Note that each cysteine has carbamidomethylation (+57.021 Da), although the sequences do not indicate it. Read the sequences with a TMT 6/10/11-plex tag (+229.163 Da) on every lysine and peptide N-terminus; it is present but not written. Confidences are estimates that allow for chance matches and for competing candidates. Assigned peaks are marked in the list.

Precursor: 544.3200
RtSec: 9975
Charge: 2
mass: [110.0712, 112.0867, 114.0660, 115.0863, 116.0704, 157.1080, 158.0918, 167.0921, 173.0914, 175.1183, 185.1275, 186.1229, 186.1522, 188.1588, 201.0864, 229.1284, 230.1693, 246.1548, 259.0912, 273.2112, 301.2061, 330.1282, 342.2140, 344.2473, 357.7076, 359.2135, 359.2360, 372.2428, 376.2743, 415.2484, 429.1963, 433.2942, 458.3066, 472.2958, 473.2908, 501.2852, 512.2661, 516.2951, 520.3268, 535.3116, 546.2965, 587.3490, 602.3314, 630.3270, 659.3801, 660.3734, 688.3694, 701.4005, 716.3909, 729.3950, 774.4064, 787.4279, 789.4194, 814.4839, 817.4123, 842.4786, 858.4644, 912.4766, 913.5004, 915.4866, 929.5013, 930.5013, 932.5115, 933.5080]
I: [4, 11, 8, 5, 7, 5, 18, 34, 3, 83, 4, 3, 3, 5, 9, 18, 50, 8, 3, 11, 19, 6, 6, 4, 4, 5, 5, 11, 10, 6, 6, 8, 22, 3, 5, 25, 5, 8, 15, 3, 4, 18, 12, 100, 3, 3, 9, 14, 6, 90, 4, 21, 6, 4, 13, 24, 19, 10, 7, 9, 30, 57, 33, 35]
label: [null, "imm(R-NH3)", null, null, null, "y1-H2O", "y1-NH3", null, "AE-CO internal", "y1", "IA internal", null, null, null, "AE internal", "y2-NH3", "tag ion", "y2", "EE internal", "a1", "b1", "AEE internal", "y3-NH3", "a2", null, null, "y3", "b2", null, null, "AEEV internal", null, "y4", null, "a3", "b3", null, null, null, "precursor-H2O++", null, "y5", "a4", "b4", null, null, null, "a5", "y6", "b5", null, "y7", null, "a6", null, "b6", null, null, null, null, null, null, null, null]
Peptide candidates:
1. AAEEVIAR 99%
PTMs: only the fixed ones | Error: +1.7 ppm | Backbone bonds with an ion: 7 of 7 | From protein: MIR domain-containing protein (CHLRE_16g665450v5, A0A2K3CTW4) | Measured neutral mass: 1086.625 Da | Order not fixed by the main ion series: none

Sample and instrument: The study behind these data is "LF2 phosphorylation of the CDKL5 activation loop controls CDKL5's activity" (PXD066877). The sample is from Chlamydomonas reinhardtii. Sample conditions: method: TMT 6-plex, Q Exactive Plus. Protein digestion was performed with trypsin. Fragmentation = HCD.